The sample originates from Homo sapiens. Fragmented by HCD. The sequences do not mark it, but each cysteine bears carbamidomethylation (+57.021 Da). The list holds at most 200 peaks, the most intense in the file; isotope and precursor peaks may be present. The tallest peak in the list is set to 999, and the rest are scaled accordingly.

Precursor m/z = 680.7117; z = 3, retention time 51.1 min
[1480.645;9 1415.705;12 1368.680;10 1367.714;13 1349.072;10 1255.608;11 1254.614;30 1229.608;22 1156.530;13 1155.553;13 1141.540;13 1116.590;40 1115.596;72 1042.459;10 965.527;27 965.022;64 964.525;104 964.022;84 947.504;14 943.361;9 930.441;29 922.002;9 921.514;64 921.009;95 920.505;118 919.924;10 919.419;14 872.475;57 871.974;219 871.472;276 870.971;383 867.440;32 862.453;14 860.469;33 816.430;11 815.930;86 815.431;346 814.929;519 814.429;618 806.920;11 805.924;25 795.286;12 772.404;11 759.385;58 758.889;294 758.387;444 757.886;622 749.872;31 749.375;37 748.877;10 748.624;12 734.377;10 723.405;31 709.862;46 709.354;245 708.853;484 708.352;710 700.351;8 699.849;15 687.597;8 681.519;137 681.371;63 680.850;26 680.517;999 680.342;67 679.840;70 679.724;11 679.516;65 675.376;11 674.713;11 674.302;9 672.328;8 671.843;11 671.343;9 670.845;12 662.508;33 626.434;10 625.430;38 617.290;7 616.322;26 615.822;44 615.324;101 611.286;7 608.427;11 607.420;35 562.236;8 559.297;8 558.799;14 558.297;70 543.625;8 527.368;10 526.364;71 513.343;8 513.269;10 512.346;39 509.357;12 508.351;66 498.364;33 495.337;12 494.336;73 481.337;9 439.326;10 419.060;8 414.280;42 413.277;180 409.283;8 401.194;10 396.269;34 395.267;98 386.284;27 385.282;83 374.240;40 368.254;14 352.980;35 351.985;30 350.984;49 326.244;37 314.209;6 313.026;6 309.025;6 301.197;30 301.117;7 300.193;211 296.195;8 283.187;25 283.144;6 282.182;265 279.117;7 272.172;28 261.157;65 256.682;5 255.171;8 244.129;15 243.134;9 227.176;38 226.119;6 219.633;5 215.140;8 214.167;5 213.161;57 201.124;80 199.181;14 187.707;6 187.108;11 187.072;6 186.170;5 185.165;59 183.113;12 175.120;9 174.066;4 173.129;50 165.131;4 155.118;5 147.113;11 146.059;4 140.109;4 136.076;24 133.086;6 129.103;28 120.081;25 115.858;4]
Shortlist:
#1 LSVILVGENPASHSYVLNK [99%]
Modified residues: none | From protein: Bifunctional methylenetetrahydrofolate dehydrogenase/cyclohydrolase, mitochondrial (MTHFD2, P13995) | Organism: Homo sapiens
Fragment matches: y1-H2O 129.103, imm(Y) 136.076, y1 147.113, a2 173.129, b2-H2O 183.113, int VI-CO 185.165, int VI-CO M+1 186.170, int GE 187.072, int SV 187.108, int IL-CO 199.181, b2 201.124, int VI 213.161, int VI M+1 214.167, int IL 227.176, y2-NH3 244.129, y2 261.157, b3-H2O 282.182, b3-H2O M+1 283.187, b3 300.193, int GEN 301.117, b3 M+1 301.197, int VIL 326.244, y3 374.240, a4 385.282, a4 M+1 386.284, b4-H2O 395.267, b4-H2O M+1 396.269, b4 413.277, b4 M+1 414.280, a5 498.364, b5-H2O 508.351, b5-H2O M+1 509.357, b5 526.364, b5 M+1 527.368, y10²⁺ 558.297, y10²⁺ M+1 558.799, y10²⁺ M+2 559.297, b6-H2O 607.420, b6-H2O M+1 608.427, y11²⁺ 615.324, y11²⁺ M+1 615.822, y11²⁺ M+2 616.322, b6 625.430, b6 M+1 626.434, prec-H2O³⁺ 674.713, y13²⁺ 708.352, y13²⁺ M+1 708.853, y13²⁺ M+2 709.354, y13²⁺ M+3 709.862, y6 723.405, y14-H2O²⁺ 748.877, y14-NH3²⁺ 749.375, y14-NH3²⁺ M+1 749.872, y14²⁺ 757.886, y14²⁺ M+1 758.387, y14²⁺ M+2 758.889, y14²⁺ M+3 759.385, y15-NH3²⁺ 805.924, y15²⁺ 814.429, y15²⁺ M+1 814.929, y15²⁺ M+2 815.431, y15²⁺ M+3 815.930, y7 860.469, y16-NH3²⁺ 862.453, y16²⁺ 870.971, y16²⁺ M+1 871.472, y16²⁺ M+2 871.974, y16²⁺ M+3 872.475, y17²⁺ 920.505, y17²⁺ M+1 921.009, y17²⁺ M+2 921.514, y8 947.504, y18²⁺ 964.022, y18²⁺ M+1 964.525, y18²⁺ M+2 965.022, y18²⁺ M+3 965.527, y10 1115.596, y10 M+1 1116.590, y13 1415.705